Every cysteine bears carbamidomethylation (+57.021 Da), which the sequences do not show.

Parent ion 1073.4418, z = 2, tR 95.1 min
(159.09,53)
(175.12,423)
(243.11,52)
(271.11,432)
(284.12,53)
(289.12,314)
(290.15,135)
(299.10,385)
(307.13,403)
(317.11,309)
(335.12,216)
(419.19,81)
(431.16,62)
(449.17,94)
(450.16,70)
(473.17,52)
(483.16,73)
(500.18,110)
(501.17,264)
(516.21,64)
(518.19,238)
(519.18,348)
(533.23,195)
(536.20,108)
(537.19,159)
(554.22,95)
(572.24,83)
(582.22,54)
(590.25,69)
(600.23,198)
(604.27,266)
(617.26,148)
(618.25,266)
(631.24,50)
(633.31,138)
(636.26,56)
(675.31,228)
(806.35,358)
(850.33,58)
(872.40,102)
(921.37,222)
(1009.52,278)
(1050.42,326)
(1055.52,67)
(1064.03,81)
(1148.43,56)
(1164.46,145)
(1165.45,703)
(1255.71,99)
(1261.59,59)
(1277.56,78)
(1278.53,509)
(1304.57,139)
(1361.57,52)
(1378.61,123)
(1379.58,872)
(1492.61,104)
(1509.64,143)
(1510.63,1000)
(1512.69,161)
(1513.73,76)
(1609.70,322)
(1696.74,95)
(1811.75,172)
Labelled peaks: y_13+ 1510.63, y_12+ 1379.58, y_10+ 1165.45, y_11+ 1278.53, y_1+ 175.12, y_7+ 806.35, b_4-H2O+ 519.18, y_9+ 1050.42, y_14+ 1609.70, b_5-H2O+ 618.25, y_5+ 604.27, y_6+ 675.31, y_8+ 921.37, y_4+ 533.23, b_4+ 537.19, y_2+ 290.15, y_13-H2O+ 1492.61, y_15+ 1696.74, y_3+ 419.19, b_3+ 450.16, y_4-NH3+ 516.21, b_7-H2O+ 850.33, y_10-NH3+ 1148.43, b_5+ 636.26, y_12-H2O+ 1361.57
Suggested sequence: [Carbamyl]-EYNSVMTLDEDMAANEDR, 0.75

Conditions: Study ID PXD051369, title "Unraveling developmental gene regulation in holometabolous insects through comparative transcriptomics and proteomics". The sample derives from Bombyx mori. Cleavage enzyme: trypsin. How were the spectra acquired? On Orbitrap Exploris 480, using HCD.